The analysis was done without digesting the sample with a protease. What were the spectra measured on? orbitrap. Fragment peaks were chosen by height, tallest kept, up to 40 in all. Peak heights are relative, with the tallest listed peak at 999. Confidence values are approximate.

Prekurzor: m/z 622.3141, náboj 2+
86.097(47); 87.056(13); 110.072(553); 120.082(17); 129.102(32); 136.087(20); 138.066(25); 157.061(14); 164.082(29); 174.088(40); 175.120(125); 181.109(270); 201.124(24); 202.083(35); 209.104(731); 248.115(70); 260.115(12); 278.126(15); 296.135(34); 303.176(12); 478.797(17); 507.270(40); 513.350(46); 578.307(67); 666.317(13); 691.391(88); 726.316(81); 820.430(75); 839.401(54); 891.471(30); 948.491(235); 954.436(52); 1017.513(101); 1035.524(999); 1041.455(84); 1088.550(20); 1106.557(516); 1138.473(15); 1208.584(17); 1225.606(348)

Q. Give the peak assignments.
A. 175.120 y1 +R; 303.176 y2 +Q; 507.270 y4 +GF; 578.307 y5 +A; 691.391 y6 +L; 820.430 y7 +E; 891.471 y8 +A; 948.491 y9 +G; 1035.524 y10 +S; 1106.557 y11 +A; 209.104 b2 +HA; 296.135 b3 +S; 666.317 b7; 1017.513 y10-18; 1088.550 y11-18; 278.126 b3-18; 181.109 a2; 86.097 imm. L/I; 110.072 imm. H; 120.082 imm. F

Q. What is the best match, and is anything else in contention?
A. HASGAELAGFQR (near certain, 99%)